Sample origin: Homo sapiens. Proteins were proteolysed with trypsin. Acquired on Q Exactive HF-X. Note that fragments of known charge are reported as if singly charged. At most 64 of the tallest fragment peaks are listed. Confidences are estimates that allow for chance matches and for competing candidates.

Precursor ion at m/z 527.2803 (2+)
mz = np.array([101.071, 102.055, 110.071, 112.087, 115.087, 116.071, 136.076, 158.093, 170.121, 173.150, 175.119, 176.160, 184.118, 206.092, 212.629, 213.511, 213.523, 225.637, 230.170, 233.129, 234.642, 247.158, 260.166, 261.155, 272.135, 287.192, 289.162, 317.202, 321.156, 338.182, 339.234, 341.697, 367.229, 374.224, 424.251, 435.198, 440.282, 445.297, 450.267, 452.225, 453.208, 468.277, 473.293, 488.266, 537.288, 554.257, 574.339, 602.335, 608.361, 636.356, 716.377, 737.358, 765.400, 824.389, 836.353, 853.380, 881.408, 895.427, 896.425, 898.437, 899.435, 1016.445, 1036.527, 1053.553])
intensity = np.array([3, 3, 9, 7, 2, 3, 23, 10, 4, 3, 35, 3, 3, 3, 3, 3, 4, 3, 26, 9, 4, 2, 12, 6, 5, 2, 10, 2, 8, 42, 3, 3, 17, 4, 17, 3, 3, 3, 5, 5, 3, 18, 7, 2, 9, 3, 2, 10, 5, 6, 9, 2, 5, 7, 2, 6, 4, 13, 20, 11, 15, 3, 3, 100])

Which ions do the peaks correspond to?
175.119 y1 +R, 338.182 y2 +Y, 452.225 y3 +N, 287.192 b1 +(tmt)-G, 374.224 b2 +S, 473.293 b3 +V, 602.335 b4 +E, 716.377 b5 +N, 158.093 y1-NH3, 321.156 y2-NH3, 435.198 y3-NH3, 445.297 a3, 574.339 a4, 1053.553 precursor, 102.055 E immonium, 112.087 R-NH3 immonium, 136.076 Y immonium, 230.170 cleaved tag

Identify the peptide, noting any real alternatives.
(tmt)-GSVENYR
Match probability: 98%

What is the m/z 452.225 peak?
Ion y3 is the peak at m/z 452.225: the last 3 residues (NYR), charge 1+.

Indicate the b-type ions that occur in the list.
b1, b2, b3, b4 and b5.

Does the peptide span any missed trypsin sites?
No site was missed.

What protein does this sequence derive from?
Ubiquitin carboxyl-terminal hydrolase 34 (USP34, Q70CQ2), residues 1854 to 1860.